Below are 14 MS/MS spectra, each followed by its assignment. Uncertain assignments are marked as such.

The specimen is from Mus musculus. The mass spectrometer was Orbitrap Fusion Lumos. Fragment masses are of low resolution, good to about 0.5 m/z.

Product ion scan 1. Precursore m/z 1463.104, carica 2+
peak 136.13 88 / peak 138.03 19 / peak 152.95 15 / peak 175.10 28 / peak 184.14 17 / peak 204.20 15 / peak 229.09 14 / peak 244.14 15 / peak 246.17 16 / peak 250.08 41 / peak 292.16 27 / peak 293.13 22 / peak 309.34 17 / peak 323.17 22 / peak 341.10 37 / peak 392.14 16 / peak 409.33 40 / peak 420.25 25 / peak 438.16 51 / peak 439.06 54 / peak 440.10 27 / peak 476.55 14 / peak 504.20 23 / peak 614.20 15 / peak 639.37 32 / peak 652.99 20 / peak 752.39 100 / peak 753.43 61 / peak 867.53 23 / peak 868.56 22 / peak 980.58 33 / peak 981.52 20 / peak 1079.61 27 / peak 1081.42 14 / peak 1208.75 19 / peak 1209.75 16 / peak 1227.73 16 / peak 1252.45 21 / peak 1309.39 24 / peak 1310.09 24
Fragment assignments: nothing assigned
Shortlist: no peptide assigned
Precursor neutral mass: 2924.193 Da

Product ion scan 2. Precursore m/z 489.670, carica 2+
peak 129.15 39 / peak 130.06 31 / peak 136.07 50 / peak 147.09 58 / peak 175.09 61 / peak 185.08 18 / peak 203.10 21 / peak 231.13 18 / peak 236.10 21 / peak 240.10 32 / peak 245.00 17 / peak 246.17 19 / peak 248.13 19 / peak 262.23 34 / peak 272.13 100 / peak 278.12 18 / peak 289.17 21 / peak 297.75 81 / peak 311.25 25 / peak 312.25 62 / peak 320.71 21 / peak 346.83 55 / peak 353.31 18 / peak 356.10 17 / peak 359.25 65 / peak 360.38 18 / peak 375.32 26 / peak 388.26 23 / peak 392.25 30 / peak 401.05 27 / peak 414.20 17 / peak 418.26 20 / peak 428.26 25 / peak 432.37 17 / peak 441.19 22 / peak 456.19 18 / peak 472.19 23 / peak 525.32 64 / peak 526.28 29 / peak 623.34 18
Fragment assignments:
175.09 y1 +R
272.13 y2 +P
359.25 y3 +S
428.26 y4-H3PO4
240.10 b3-H3PO4
360.38 y3 13C
Shortlist:
* GLS[Phospho]DS[Phospho]SPR	0.55
* GLS[Phospho]DSS[Phospho]PR	0.40
Same sequence; the site is what is uncertain.
Protein: RNA helicase Mov10l1 (Mov10l1, Q99MV5)
Protein positions: 60-67
Precursor neutral mass: 977.325 Da

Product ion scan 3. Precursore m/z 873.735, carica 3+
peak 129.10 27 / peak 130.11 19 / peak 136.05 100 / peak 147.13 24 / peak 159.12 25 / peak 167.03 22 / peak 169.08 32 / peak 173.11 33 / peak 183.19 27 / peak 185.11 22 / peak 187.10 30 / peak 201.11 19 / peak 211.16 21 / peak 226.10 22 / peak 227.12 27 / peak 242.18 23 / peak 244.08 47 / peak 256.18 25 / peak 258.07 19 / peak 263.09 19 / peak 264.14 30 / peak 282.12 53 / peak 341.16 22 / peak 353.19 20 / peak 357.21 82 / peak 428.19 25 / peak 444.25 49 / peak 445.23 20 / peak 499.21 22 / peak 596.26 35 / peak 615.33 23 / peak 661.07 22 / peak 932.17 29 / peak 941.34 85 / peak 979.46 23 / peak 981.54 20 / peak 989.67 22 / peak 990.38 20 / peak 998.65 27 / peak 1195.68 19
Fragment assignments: nothing assigned
Shortlist: not identified
Precursor neutral mass: 2618.183 Da

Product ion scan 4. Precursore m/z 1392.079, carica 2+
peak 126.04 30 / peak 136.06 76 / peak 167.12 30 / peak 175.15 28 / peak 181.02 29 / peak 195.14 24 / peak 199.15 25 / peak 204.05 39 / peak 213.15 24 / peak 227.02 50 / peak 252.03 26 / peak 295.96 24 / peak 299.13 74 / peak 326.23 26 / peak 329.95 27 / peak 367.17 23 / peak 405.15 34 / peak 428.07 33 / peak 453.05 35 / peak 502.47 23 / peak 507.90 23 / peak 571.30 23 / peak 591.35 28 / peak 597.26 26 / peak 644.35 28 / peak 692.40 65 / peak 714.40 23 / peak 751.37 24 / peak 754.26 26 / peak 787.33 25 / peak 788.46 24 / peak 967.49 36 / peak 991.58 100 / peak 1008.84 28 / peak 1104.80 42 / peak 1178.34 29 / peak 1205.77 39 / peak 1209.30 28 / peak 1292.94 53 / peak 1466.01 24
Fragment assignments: nothing assigned
Shortlist: unidentified
Precursor neutral mass: 2782.143 Da

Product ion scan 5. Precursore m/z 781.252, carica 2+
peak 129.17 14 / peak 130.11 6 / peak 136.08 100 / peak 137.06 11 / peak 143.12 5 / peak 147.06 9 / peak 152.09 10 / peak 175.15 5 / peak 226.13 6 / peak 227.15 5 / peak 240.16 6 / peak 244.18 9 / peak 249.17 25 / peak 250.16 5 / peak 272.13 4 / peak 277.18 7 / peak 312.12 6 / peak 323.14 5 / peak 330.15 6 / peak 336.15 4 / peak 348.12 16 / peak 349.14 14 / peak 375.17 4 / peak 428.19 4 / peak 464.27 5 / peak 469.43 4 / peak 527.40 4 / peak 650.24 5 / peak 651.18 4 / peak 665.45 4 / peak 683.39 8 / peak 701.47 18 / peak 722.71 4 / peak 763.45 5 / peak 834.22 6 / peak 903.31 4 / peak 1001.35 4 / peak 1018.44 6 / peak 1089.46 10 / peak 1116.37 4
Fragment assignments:
147.06 y1 +K
349.14 y3 +SD
464.27 y4 +D
650.24 y6 +GE
277.18 b2 +LY
348.12 b3 +A
129.17 y1-H2O
244.18 y2-H2O
834.22 y8-H3PO4
1001.35 y9-H3PO4
1116.37 y10-H3PO4
330.15 b3-H2O
249.17 a2
136.08 Y immonium
Shortlist:
* LYADS[Phospho]DS[Phospho]GEDSDK	0.99
Protein: Kinesin-like protein KIF1C (Kif1c, O35071)
Protein positions: 670-682
Precursor neutral mass: 1560.489 Da
Residues whose order the peaks leave open: L1-Y2, D4-S7, G8-E9, S11-D12

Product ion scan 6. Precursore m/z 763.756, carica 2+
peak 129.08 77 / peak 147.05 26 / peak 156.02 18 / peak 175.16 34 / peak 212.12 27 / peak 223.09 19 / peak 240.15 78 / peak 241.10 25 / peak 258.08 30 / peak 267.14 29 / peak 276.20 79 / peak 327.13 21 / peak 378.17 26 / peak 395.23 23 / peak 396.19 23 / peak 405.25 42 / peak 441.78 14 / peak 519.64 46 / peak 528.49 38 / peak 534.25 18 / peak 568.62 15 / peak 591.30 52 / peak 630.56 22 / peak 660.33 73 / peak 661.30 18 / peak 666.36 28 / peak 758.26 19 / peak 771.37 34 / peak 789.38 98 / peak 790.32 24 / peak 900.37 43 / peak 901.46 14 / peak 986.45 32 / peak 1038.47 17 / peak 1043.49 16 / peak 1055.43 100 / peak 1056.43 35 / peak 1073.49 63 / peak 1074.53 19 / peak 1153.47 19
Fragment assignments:
175.16 y1 +R
276.20 y2 +T
405.25 y3 +E
534.25 y4 +E
591.30 y5 +G
758.26 y6 +S[Phospho]
258.08 b2 +EQ
660.33 y6-H3PO4
789.38 y7-H3PO4
395.23 y7-H3PO4++
240.15 b2-H2O
327.13 b3-H3PO4
1153.47 b10-H3PO4
661.30 y6-H3PO4 13C
790.32 y7-H3PO4 13C
Shortlist:
* EQS[Phospho]SQES[Phospho]GEETR	0.70
* EQSS[Phospho]QES[Phospho]GEETR	0.30
Same sequence; the site is what is uncertain.
Protein: Secretogranin-1 (Chgb, P16014)
Protein positions: 231-242
Precursor neutral mass: 1525.497 Da

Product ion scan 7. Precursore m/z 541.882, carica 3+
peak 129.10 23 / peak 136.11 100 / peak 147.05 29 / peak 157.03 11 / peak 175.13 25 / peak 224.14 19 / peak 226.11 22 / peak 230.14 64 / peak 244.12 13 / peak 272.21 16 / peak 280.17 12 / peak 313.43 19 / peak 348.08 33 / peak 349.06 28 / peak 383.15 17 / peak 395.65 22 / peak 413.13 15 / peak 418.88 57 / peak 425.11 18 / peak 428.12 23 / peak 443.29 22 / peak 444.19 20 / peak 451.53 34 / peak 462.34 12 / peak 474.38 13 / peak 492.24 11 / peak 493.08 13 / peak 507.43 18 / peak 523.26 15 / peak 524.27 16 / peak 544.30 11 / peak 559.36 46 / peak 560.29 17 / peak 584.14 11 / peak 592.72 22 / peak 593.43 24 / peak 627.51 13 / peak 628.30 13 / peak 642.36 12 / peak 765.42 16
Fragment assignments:
175.13 y1 +R
462.34 y4 +LSS
559.36 y5 +P
280.17 y5++
593.43 y10++
628.30 y6-H3PO4
765.42 y7-H3PO4
544.30 y10-H3PO4++
524.27 b9-H2O++
157.03 b2-H3PO4 or y1-H2O
244.12 b3-H3PO4 or y2-H2O
560.29 y5 13C
Shortlist:
* SS[Phospho]SPGQHHS[Phospho]PLSSR	0.55
* S[Phospho]SSPGQHHS[Phospho]PLSSR	0.30
* SSS[Phospho]PGQHHS[Phospho]PLSSR	0.15
Same sequence; the site is what is uncertain.
Protein: Zinc finger CCCH domain-containing protein 13 (Zc3h13, E9Q784)
Protein positions: 316-329
Precursor neutral mass: 1622.624 Da

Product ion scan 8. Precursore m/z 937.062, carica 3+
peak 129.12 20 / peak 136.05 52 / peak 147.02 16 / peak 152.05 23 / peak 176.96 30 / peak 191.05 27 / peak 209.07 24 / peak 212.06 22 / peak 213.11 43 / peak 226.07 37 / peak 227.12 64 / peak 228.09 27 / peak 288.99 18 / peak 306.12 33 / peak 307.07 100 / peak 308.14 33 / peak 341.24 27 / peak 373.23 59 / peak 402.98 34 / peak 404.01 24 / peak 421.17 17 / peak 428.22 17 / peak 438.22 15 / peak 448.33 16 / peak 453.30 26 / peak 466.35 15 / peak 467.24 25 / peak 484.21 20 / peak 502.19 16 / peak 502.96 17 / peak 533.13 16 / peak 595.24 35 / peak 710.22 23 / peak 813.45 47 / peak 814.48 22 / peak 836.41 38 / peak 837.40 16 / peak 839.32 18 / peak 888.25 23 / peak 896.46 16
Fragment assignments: nothing assigned
Shortlist: unidentified
Precursor neutral mass: 2808.164 Da

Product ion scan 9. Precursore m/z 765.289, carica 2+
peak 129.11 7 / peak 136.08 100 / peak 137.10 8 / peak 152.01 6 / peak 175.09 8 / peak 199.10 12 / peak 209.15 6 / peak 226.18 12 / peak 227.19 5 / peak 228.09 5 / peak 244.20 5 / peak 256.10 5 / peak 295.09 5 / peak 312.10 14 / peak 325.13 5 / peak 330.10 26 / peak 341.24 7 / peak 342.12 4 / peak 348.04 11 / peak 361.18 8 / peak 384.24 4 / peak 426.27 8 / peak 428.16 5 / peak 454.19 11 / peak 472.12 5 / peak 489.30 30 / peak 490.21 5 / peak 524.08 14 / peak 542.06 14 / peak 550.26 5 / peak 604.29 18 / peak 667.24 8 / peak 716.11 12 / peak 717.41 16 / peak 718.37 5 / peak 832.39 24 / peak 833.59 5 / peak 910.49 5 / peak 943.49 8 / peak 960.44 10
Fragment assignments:
175.09 y1 +R
361.18 y3 +GE
489.30 y5 +GA
604.29 y6 +D
717.41 y7 +L
832.39 y8 +D
960.44 y9 +Q
199.10 b2-H3PO4
256.10 b3-H3PO4
472.12 b5-H3PO4
542.06 a5
943.49 b9-H3PO4 or y9-NH3
716.11 p-H3PO4++
490.21 y5 13C
718.37 y7 13C
Shortlist:
* ES[Phospho]GSEQDLDGAGER	0.50
* ESGS[Phospho]EQDLDGAGER	0.45
Same sequence; the site is what is uncertain.
Protein: Zinc finger CCCH domain-containing protein 18 (Zc3h18, Q0P678)
Protein positions: 30-43
Precursor neutral mass: 1528.563 Da

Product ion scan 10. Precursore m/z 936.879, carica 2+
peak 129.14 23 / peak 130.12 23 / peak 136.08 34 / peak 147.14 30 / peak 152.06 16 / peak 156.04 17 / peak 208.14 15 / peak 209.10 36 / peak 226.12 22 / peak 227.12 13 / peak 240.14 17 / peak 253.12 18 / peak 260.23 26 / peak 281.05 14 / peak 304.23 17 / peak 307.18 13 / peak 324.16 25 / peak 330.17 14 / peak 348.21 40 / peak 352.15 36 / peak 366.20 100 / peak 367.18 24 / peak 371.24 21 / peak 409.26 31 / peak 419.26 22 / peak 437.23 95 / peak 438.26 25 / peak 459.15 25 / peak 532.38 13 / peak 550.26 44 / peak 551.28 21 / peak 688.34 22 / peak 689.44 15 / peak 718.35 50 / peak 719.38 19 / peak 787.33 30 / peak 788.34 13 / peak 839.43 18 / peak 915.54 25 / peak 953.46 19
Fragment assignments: nothing assigned
Shortlist: no confident match
Precursor neutral mass: 1871.743 Da

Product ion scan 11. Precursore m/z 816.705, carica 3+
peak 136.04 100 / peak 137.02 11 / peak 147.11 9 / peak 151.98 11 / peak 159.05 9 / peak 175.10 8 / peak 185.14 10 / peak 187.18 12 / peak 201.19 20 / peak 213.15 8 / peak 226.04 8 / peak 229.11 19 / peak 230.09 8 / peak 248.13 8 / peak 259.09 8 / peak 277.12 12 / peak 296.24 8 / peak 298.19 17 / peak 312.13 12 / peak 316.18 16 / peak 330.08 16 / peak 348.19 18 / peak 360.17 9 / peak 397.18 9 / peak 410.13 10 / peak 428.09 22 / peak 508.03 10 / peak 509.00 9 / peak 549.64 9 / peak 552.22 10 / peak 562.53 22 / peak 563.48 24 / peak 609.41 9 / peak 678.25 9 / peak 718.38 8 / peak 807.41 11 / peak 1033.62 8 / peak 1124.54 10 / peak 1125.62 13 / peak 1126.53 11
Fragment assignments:
147.11 y1 +K
248.13 y2 +T
678.25 y6
807.41 y7 +E
1033.62 y9 +PE
229.11 b2 +VE
316.18 b3 +S
609.41 y11-H3PO4++
298.19 b3-H2O
201.19 a2
397.18 b4-H2O or b7++
Shortlist:
* VESVFETLVEDS[Phospho]PEEESTLTK	0.80
* VESVFET[Phospho]LVEDSPEEESTLTK	0.15
Same sequence; the site is what is uncertain.
Protein: Hypoxia up-regulated protein 1 (Hyou1, Q9JKR6)
Protein positions: 556-576
Precursor neutral mass: 2447.093 Da

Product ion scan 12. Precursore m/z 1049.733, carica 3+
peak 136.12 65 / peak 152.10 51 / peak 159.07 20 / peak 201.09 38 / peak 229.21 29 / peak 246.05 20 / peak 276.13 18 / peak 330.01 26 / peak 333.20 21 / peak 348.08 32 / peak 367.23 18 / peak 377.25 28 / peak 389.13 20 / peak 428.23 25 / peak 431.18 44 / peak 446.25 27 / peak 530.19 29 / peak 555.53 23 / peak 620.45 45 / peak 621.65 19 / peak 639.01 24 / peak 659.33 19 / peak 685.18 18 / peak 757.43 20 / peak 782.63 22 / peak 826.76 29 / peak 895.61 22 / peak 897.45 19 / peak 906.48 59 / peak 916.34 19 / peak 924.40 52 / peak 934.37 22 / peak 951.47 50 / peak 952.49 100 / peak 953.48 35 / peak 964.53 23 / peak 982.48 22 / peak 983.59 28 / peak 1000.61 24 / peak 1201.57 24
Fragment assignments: nothing assigned
Shortlist: unidentified
Precursor neutral mass: 3146.177 Da

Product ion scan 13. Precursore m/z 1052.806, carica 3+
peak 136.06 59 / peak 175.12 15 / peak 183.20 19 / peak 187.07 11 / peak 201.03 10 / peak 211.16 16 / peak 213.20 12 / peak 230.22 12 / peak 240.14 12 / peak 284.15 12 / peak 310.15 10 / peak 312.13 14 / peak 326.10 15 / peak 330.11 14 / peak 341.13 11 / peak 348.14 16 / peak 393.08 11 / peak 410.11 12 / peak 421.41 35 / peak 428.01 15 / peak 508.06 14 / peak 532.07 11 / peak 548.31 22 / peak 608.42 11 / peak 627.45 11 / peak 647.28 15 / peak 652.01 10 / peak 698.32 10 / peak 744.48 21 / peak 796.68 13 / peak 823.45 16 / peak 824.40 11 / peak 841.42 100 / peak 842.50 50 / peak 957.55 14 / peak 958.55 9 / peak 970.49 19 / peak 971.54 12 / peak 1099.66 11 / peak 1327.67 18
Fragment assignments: nothing assigned
Shortlist: none found
Precursor neutral mass: 3155.396 Da

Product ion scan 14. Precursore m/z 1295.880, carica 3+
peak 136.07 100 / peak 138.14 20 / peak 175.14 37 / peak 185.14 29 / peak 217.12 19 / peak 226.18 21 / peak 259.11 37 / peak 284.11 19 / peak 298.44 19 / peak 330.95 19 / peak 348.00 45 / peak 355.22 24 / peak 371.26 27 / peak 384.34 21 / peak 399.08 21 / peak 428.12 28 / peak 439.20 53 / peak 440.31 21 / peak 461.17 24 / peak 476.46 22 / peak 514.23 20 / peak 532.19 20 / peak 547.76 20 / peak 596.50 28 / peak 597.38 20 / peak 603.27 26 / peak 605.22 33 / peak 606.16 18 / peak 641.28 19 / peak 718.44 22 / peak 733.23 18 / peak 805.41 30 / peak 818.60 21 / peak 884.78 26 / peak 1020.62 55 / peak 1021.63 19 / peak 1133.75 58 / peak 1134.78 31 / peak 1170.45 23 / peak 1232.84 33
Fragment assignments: nothing assigned
Shortlist: no reliable match
Precursor neutral mass: 3884.618 Da